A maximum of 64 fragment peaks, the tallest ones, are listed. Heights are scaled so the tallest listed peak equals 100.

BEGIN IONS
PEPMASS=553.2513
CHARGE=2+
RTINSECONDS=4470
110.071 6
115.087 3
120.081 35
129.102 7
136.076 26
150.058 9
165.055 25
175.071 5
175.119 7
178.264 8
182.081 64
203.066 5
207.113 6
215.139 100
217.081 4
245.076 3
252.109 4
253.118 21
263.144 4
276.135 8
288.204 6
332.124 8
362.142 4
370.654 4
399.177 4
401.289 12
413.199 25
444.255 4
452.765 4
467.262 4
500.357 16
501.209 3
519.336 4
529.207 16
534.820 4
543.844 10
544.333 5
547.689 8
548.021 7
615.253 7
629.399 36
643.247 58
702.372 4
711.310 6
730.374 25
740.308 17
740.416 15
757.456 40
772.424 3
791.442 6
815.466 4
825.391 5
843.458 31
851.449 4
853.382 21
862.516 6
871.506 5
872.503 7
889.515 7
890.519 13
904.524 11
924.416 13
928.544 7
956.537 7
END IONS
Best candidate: DEFHNPLAY, 99%
Chemical formula: C51H68N12O16
Monoisotopic mass: 1104.4876 Da
Precursor error: +0.4 ppm
Intensity explained: 37%
Backbone bonds with an ion: 6 of 8
Protein: Pre-mRNA-splicing factor ATP-dependent RNA helicase PRP16 (DHX38, Q92620)
Species: Homo sapiens
Precursor neutral mass: 1104.488 Da
Labelled peaks:
  182.081 y1
  253.118 y2
  245.076 b2
  529.207 b4
  643.247 b5
  740.308 b6
  370.654 b6++
  853.382 b7
  924.416 b8
  362.142 b6-NH3++
  217.081 a2
  501.209 a4
  615.253 a5
  825.391 a7
  399.177 FHN internal
  110.071 imm H
  120.081 imm F
  136.076 imm Y
Another precursor seems to contribute: DSFQEVILR (2+, m/z 553.80): y1 175.119, b2 203.066, y2 288.204, y3 401.289, y4 500.357, y5 629.399, y6 757.456, y7 904.524

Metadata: The sample under study is from Homo sapiens. Sample conditions: clinical group: acute myeloid leukemia; extract: HLA-bound peptides (immunoprecipitation). Measurement was carried out with no protease digestion. How were the ions fragmented? By HCD.